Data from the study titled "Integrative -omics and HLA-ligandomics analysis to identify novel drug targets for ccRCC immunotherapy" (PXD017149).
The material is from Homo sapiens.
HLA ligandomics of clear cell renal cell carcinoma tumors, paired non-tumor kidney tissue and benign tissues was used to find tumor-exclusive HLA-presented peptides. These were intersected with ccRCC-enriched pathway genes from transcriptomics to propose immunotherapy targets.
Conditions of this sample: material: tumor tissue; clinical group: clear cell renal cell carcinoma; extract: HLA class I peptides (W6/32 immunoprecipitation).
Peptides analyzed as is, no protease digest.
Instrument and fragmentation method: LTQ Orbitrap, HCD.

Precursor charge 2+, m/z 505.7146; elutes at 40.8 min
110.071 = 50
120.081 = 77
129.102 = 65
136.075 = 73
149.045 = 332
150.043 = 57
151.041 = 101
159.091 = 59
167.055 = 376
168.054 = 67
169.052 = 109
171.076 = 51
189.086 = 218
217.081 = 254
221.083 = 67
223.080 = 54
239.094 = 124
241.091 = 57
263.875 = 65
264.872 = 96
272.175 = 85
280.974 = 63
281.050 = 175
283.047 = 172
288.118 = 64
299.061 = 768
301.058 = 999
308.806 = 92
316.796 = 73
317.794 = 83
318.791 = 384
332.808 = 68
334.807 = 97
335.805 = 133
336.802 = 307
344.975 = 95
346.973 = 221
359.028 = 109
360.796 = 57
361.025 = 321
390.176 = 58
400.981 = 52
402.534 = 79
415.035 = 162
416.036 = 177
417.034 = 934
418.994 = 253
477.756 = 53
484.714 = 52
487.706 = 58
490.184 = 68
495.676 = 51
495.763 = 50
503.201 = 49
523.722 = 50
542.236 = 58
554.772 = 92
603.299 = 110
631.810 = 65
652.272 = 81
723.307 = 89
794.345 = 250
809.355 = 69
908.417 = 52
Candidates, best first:
  SEAAFDHSF [highly likely]
Modified residues: none
Monoisotopic mass: 1009.4141 Da
Precursor mass error: +0.5 ppm
Protein: Protein prune homolog 2 (PRUNE2, Q8WUY3)
Neutral mass: 1009.415 Da
Residues whose order the peaks leave open: S1-E2, F5-D6, H7-F9
Annotated peaks:
- 390.176: y3
- 652.272: y5
- 723.307: y6
- 794.345: y7
- 217.081: b2
- 288.118: b3
- 189.086: a2
- 110.071: imm H
- 120.081: imm F